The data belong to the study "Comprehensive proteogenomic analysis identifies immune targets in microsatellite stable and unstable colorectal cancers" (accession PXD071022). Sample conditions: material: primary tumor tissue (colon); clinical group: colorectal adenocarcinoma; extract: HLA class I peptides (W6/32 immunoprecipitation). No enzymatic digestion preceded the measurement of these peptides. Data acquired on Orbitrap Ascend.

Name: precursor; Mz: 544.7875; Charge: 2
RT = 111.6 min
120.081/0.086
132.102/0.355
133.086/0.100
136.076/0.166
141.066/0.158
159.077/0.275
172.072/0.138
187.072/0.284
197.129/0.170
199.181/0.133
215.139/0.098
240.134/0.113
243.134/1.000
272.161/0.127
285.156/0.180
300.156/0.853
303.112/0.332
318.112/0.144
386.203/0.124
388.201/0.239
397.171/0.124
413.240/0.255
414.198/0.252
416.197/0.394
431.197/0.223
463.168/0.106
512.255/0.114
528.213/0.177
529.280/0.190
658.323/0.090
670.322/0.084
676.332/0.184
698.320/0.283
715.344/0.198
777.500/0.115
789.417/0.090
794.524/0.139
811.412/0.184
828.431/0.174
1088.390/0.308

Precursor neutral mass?
1087.560 Da, from (m/z − 1.00728) × 2.

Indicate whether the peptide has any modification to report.
No.

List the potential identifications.
GEIIMGNIEL
Reliability: 98%

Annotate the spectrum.
* 243.134 = y2-H2O
* 300.156 = b3
* 416.197 = internal-IMGN
* 132.102 = y1
* 303.112 = internal-MGN
* 187.072 = b2
* 698.320 = b7-NH3
* 159.077 = a2
* 413.240 = b4
* 414.198 = internal-GNIE
* 715.344 = b7
* 676.332 = y6
* 285.156 = internal-GNI
* 828.431 = b8
* 172.072 = internal-GN
* 272.161 = a3
* 658.323 = y6-H2O
* 789.417 = y7

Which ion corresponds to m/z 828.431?
m/z 828.431, ion b8, the first 8 residues (GEIIMGNI), charge 1+.

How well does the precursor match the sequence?
The error is +1.9 ppm, given a calculated m/z of 544.7864.